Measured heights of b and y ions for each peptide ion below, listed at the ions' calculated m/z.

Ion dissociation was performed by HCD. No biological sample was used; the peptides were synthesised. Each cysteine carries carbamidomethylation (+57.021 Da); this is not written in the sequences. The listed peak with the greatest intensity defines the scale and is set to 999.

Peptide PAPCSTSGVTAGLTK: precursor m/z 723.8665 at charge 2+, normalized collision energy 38
147.113 600 y1
169.097 999 b2
248.160 680 y2
266.150 108 b3
361.245 163 y3
418.266 557 y4
426.181 56 b4
489.303 369 y5
590.351 736 y6
639.822 534 y13(2+)
689.419 171 y7
746.441 428 y8
833.473 406 y9
934.520 412 y10
1021.552 758 y11
1181.583 521 y12
1278.636 201 y13

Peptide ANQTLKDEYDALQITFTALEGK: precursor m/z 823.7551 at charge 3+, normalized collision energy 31
147.113 66 y1
186.087 96 b2
204.134 282 y2
314.146 93 b3
333.177 246 y3
415.194 94 b4
433.735 30 y8(2+)
446.261 271 y4
517.298 228 y5
528.278 107 b5
589.770 444 b10(2+)
618.346 317 y6
625.288 336 b11(2+)
656.373 48 b6
681.830 51 b12(2+)
745.860 39 b13(2+)
765.414 466 y7
771.400 76 b7
802.402 33 b14(2+)
866.462 999 y8
900.442 136 b8
971.494 42 y17(2+)
979.546 679 y9
1063.505 102 b9
1107.604 392 y10
1178.532 211 b10
1220.688 52 y11
1249.570 435 b11
1362.654 175 b12
1490.712 71 b13

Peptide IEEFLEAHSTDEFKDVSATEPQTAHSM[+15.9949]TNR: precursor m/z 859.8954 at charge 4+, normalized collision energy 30
175.119 194 y1
243.134 975 b2
372.177 569 b3
381.172 155 y6(2+)
390.210 188 y3
416.690 64 y7(2+)
467.214 87 y8(2+)
519.245 232 b4
531.243 79 y9(2+)
537.245 78 y4
579.770 999 y10(2+)
624.277 335 y5
630.299 69 y17(3+)
679.322 116 y18(3+)
694.815 100 y12(2+)
722.336 149 y19(3+)
730.333 105 y13(2+)
760.350 85 b20(3+)
761.336 381 y6
773.849 301 y14(2+)
774.846 79 b13(2+)
823.371 150 y22(3+)
823.384 150 y15(2+)
832.373 352 y7
869.058 127 y23(3+)
869.070 127 b23(3+)
880.897 157 y16(2+)
892.737 84 y24(3+)
892.749 84 b24(3+)
896.407 233 b15(2+)
933.421 337 y8
935.751 77 y25(3+)
944.945 86 y17(2+)
945.941 158 b16(2+)
967.446 80 b26(3+)
969.468 108 b8
973.446 96 y26(3+)
989.457 126 b17(2+)
1022.468 67 y27(3+)
1061.479 119 y9
1065.483 78 y28(3+)
1140.514 167 y20(2+)
1157.547 86 b10
1158.532 771 y10
1234.553 82 y22(2+)
1272.574 109 b11
1287.575 97 y11
1388.622 65 y12
1401.617 205 b12

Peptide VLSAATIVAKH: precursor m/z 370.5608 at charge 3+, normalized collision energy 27
156.077 999 y1
213.160 420 b2
227.642 76 y4(2+)
284.172 224 y2
300.192 20 b3
334.708 199 y6(2+)
355.209 456 y3
370.227 529 y7(2+)
371.229 24 b4
405.745 282 y8(2+)
442.266 31 b5
449.261 935 y9(2+)
454.277 853 y4
505.803 273 y10(2+)
543.314 53 b6
567.361 421 y5
668.409 460 y6
739.446 378 y7
810.483 134 y8
897.515 92 y9

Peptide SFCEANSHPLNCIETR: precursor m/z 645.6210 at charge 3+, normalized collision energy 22
175.119 7 y1
235.108 177 b2
276.167 17 y2
395.138 67 b3
405.209 3 y3
467.180 3 b8(2+)
501.755 36 y8(2+)
518.293 2 y4
524.181 25 b4
570.285 12 y9(2+)
572.248 4 b10(2+)
595.218 12 b5
613.801 28 y10(2+)
670.822 86 y11(2+)
678.324 8 y5
706.341 192 y12(2+)
709.285 8 b12(2+)
770.862 305 y13(2+)
792.367 12 y6
850.878 999 y14(2+)
924.412 4 y15(2+)
933.352 8 b8
1002.504 36 y8

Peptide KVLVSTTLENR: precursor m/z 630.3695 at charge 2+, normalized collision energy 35
175.119 108 y1
228.171 135 b2
289.162 216 y2
341.255 129 b3
418.204 45 y3
440.323 71 b4
527.355 14 b5
531.289 50 y4
632.336 112 y5
733.384 182 y6
820.416 912 y7
842.535 8 b8
919.484 638 y8
1032.568 999 y9
1131.637 276 y10

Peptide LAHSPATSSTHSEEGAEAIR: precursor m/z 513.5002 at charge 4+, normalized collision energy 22
175.119 174 y1
180.124 36 y3(2+)
185.128 43 b2
244.645 70 y4(2+)
253.640 41 b5(2+)
280.164 120 y5(2+)
288.203 185 y2
289.158 173 b6(2+)
308.674 103 y6(2+)
322.187 58 b3
339.682 206 b7(2+)
359.240 588 y3
383.198 34 b8(2+)
409.219 60 b4
458.548 128 y13(3+)
479.220 137 b14(3+)
481.233 32 y9(2+)
488.283 804 y4
492.230 302 y14(3+)
498.227 215 b15(3+)
515.909 26 y15(3+)
521.906 77 b16(3+)
548.260 51 y16(3+)
549.762 47 y10(2+)
559.320 99 y5
564.920 48 b17(3+)
577.309 230 b6
589.283 36 b12(2+)
600.286 97 y11(2+)
616.341 173 y6
643.802 398 y12(2+)
646.636 58 y19(3+)
653.805 103 b13(2+)
687.318 826 y13(2+)
718.326 210 b14(2+)
737.842 615 y14(2+)
745.384 46 y7
746.837 999 b15(2+)
773.361 111 y15(2+)
782.355 495 b16(2+)
846.877 78 b17(2+)
882.395 24 b18(2+)

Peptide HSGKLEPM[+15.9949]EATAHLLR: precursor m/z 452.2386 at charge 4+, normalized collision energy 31
175.119 328 y1
225.098 285 b2
262.153 84 b5(2+)
269.677 565 y4(2+)
282.120 22 b3
288.203 375 y2
305.195 88 y5(2+)
326.674 170 b6(2+)
355.719 92 y6(2+)
385.538 469 y10(3+)
391.238 130 y7(2+)
401.287 999 y3
410.215 181 b4
448.718 99 b8(2+)
455.759 143 y8(2+)
469.222 33 b13(3+)
513.240 116 b9(2+)
523.299 22 b5
527.952 23 y14(3+)
529.277 210 y9(2+)
538.346 510 y4
548.758 75 b10(2+)
556.963 68 y15(3+)
577.803 647 y10(2+)
609.383 344 y5
634.801 93 b12(2+)
652.341 312 b6
710.431 397 y6
781.468 277 y7
791.424 23 y14(2+)
910.510 323 y8

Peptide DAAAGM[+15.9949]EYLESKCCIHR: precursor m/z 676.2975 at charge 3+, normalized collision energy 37
175.119 592 y1
187.071 999 b2
258.108 473 b3
312.178 170 y2
329.146 46 b4
386.167 35 b5
425.262 51 y3
437.213 46 y6(2+)
480.729 92 y7(2+)
545.250 83 y8(2+)
585.293 127 y4
601.792 112 y9(2+)
683.324 144 y10(2+)
745.323 328 y5
747.845 112 y11(2+)
849.873 58 y13(2+)
873.418 140 y6
960.450 350 y7
1089.493 308 y8
1202.577 209 y9
1365.640 61 y10

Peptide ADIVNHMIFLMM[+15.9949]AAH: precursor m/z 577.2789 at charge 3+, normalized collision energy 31
156.077 999 y1
187.071 303 b2
223.097 18 y4(2+)
227.114 314 y2
288.617 131 y5(2+)
298.151 250 y3
300.155 196 b3
325.666 43 b6(2+)
345.159 118 y6(2+)
391.187 20 b7(2+)
418.693 55 y7(2+)
445.186 440 y4
521.263 34 b9(2+)
576.227 787 y5
577.805 81 b10(2+)
609.285 178 y10(2+)
650.326 241 b6
666.307 156 y11(2+)
689.311 446 y6
715.841 226 y12(2+)
716.843 70 b12(2+)
772.383 344 y13(2+)
781.366 491 b7
829.896 112 y14(2+)
836.379 409 y7
894.450 421 b8
949.463 164 y8
1041.519 336 b9
1080.504 129 y9
1154.603 65 b10
1217.563 21 y10

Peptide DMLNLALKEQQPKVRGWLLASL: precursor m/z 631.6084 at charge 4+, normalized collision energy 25
132.102 470 y1
219.134 463 y2
247.075 209 b2
290.171 24 y3
360.159 48 b3
474.202 38 b4
578.805 18 b10(2+)
587.286 48 b5
642.834 59 b11(2+)
646.383 24 y17(3+)
658.323 20 b6
684.077 25 y18(3+)
684.411 31 y12(2+)
691.361 8 b12(2+)
707.726 28 b18(3+)
722.092 178 y19(3+)
745.421 180 b19(3+)
748.441 20 y13(2+)
759.440 56 y7
759.786 902 y20(3+)
769.100 719 b20(3+)
798.110 999 b21(3+)
803.466 27 y21(3+)
812.962 15 y14(2+)

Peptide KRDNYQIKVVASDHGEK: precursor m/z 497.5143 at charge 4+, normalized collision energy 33
147.113 999 y1
235.622 315 y4(2+)
276.155 71 y2
293.135 74 y5(2+)
333.177 521 y3
336.651 129 y6(2+)
339.172 158 b5(2+)
382.552 158 b9(3+)
394.887 69 y11(3+)
400.230 70 b3
403.201 155 b6(2+)
421.704 146 y8(2+)
459.743 266 b7(2+)
470.236 351 y4
471.238 266 y9(2+)
491.928 173 y13(3+)
506.607 91 b13(3+)
514.273 296 b4
523.791 330 b8(2+)
535.285 270 y10(2+)
571.301 156 b15(3+)
573.325 450 b9(2+)
585.263 130 y5
614.315 241 b16(3+)
620.318 402 y16(3+)
622.859 137 b10(2+)
672.295 362 y6
677.337 116 b5
743.332 589 y7
759.407 219 b13(2+)
805.395 275 b6
842.400 360 y8
918.479 212 b7
941.469 178 y9